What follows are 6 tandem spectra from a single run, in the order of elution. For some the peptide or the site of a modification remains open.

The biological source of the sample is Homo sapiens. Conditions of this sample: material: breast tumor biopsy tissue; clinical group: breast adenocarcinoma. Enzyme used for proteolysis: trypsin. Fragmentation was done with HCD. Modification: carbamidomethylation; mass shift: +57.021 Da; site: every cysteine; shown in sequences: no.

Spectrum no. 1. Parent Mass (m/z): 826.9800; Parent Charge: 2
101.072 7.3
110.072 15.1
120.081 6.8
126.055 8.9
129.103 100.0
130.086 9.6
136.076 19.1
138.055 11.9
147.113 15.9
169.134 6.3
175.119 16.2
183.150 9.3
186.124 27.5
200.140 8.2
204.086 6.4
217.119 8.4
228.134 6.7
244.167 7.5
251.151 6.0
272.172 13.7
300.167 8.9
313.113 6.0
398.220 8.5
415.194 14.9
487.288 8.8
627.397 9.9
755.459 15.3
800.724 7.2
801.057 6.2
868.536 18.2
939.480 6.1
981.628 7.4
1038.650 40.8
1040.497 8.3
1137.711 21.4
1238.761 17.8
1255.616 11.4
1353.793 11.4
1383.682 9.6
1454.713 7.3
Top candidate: GKNN[+0.9840]TVGLIQLNRPK
Confidence in the match: confident, 99%
Close rivals: -
Labelled peaks: 129.103 -> y1-H2O+ | 1038.650 -> y9+ | 186.124 -> b2+ | 1137.711 -> y10+ | 868.536 -> y7+ | 1238.761 -> y11+ | 147.113 -> y1+ | 755.459 -> y6+ | 415.194 -> b4+ | 272.172 -> a3+ | 1353.793 -> y12+ | 627.397 -> y5+ | 130.086 -> y1-NH3+ | 300.167 -> b3+ | 200.140 -> int LN-CO | 244.167 -> y2+ | 981.628 -> y8+ | 101.072 -> immonium Q | 228.134 -> int LN

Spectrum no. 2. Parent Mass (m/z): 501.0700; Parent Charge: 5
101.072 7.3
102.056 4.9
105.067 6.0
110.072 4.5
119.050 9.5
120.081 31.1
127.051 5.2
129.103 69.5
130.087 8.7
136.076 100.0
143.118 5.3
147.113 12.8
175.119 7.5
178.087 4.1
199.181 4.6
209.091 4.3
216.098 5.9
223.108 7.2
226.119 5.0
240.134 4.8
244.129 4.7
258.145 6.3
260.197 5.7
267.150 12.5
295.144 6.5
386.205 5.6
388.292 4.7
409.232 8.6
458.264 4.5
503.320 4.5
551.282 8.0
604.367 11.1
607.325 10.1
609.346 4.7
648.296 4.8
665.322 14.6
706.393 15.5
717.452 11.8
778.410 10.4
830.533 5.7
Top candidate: YSQKEDKYEEEIKILTDKLK as its M+1 isotope
Confidence in the match: fairly confident, 90%
Close rivals: -
Labelled peaks: 136.076 -> immonium Y | 129.103 -> y1-H2O+ | 147.113 -> y1+ | 717.452 -> y6+ | 604.367 -> y5+ | 130.087 -> y1-NH3+ | 101.072 -> immonium Q | 223.108 -> a2+ | 830.533 -> y7+ | 260.197 -> y2+ | 386.205 -> int QKE | 102.056 -> immonium E | 388.292 -> y3+ | 503.320 -> y4+ | 458.264 -> int LTDK

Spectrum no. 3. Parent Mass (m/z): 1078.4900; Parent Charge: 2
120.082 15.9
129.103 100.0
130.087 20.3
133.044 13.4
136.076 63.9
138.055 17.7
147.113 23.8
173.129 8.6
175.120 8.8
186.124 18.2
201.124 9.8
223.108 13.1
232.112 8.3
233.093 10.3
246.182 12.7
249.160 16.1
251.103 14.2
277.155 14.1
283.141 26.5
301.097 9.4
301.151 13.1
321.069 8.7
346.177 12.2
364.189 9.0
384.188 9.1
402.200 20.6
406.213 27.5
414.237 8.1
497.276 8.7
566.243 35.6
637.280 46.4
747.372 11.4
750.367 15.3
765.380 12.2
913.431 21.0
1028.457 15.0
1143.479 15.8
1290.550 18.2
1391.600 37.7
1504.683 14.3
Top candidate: YSTN[+0.9840]GKITFDDYIACCVK
Confidence in the match: confident, 99%
Close rivals: -
Labelled peaks: 129.103 -> y1-H2O+ | 136.076 -> immonium Y | 637.280 -> y5+ | 1391.600 -> y11+ | 566.243 -> y4+ | 406.213 -> y3+ | 147.113 -> y1+ | 913.431 -> y7+ | 402.200 -> int TN[+0.9840]GK | 130.087 -> y1-NH3+ | 186.124 -> int GK | 1290.550 -> y10+ | 249.160 -> int YI-CO | 120.082 -> immonium F | 1143.479 -> y9+ | 750.367 -> y6+ | 1028.457 -> y8+ | 1504.683 -> y12+ | 251.103 -> b2+ | 277.155 -> int YI | 133.044 -> immonium C(cam) | 223.108 -> a2+ | 301.151 -> int N[+0.9840]GK | 246.182 -> y2+ | 765.380 -> b7+ | 747.372 -> b7-H2O+ | 233.093 -> b2-H2O+ | 321.069 -> int CC | 414.237 -> int N[+0.9840]GKI

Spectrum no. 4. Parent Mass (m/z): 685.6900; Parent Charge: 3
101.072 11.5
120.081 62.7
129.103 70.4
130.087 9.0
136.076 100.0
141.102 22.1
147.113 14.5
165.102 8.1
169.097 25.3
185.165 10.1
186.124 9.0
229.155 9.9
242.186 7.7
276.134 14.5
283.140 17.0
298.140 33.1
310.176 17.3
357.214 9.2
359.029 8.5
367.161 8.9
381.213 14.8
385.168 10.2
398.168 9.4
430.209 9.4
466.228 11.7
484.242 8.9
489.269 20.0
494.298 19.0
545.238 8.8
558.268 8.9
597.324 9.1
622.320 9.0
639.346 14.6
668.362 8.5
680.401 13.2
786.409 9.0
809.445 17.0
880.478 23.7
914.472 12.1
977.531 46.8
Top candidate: LKDPANFQYPAESVLAYK as its M+1 isotope
Confidence in the match: fairly confident, 90%
Close rivals: -
Labelled peaks: 136.076 -> immonium Y | 129.103 -> y1-H2O+ | 120.081 -> immonium F | 977.531 -> y9+ | 298.140 -> int PAE | 169.097 -> int PA | 880.478 -> y8+ | 141.102 -> int PA-CO | 489.269 -> y9++ | 494.298 -> y4+ | 310.176 -> y2+ | 283.140 -> int PAN | 809.445 -> y7+ | 381.213 -> y3+ | 639.346 -> b6+ | 276.134 -> int FQ | 147.113 -> y1+ | 680.401 -> y6+ | 914.472 -> b8+ | 101.072 -> immonium Q | 398.168 -> int DPAN | 430.209 -> int PANF | 357.214 -> b3+ | 597.324 -> int PAESVL | 786.409 -> b7+ | 130.087 -> y1-NH3+ | 622.320 -> b6-NH3+ | 558.268 -> int PANFQ | 484.242 -> int PAESV | 242.186 -> b2+

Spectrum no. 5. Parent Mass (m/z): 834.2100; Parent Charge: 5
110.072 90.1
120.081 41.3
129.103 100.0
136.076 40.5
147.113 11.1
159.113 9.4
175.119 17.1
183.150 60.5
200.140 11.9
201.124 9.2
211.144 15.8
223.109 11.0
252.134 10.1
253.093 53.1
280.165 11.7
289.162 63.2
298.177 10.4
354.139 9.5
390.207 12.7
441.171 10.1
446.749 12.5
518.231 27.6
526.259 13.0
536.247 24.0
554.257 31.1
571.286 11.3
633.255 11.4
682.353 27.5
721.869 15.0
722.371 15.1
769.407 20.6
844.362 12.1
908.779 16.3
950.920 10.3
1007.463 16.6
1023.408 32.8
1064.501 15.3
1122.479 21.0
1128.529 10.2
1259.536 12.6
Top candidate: HDTSLKPISVSYNPATAKEIINVGHSFHVNFEDNDNR as its M+1 isotope
Confidence in the match: tentative, 60%
Close rivals: HDTSLKPISVSYN[+0.9840]PATAKEIINVGHSFHVNFEDNDNR [doubtful, 30%]
The 1 Da shift has two readings: isotope or deamidation.
Labelled peaks for the leading candidate: 110.072 -> immonium H | 289.162 -> y2+ | 183.150 -> int PI-CO | 253.093 -> b2+ | 120.081 -> immonium F | 136.076 -> immonium Y | 1023.408 -> y8+ | 554.257 -> b5+ | 518.231 -> y4+ | 682.353 -> b6+ | 536.247 -> b5-H2O+ | 1122.479 -> y9+ | 175.119 -> y1+ | 1007.463 -> y17++ | 908.779 -> y24+++ | 211.144 -> int PI | 722.371 -> b13++ M+1 | 721.869 -> b13++ | 526.259 -> a5+ | 390.207 -> b7++ | 1259.536 -> y10+ | 446.749 -> b8++ | 844.362 -> y14++ | 200.140 -> int AK | 280.165 -> int PIS-H2O | 633.255 -> y5+ | 298.177 -> int PIS | 950.920 -> y16++ | 1128.529 -> y19++ | 441.171 -> b4+ | 354.139 -> b3+ | 201.124 -> int SL

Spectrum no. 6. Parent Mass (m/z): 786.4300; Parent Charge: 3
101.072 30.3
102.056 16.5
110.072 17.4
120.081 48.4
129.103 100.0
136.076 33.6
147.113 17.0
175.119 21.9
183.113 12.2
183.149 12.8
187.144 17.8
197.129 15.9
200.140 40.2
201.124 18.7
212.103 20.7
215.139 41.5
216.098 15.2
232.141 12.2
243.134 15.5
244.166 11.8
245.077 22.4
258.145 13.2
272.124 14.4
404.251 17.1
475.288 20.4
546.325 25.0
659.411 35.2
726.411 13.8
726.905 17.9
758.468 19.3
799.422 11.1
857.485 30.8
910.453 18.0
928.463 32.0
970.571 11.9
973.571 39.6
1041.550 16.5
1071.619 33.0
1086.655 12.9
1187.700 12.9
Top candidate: ELAKVEEEIQ[+0.9840]TLSQVLAAKEK
Confidence in the match: leaning, 80%
Close rivals: ELAKVEEEIQTLSQVLAAKEK as its M+1 isotope [doubtful, 20%]
The 1 Da shift has two readings: isotope or deamidation.
Labelled peaks for the leading candidate: 129.103 -> y1-H2O+ | 215.139 -> a2+ | 973.571 -> y9+ | 659.411 -> y6+ | 928.463 -> b8+ | 101.072 -> immonium Q | 546.325 -> y5+ | 475.288 -> y4+ | 910.453 -> b8-H2O+ | 404.251 -> y3+ | 147.113 -> y1+ | 1041.550 -> b9+ | 102.056 -> a1+ | 243.134 -> b2+ | 258.145 -> y2-H2O+ | 1086.655 -> y10+ | 1187.700 -> y11+ | 799.422 -> b7+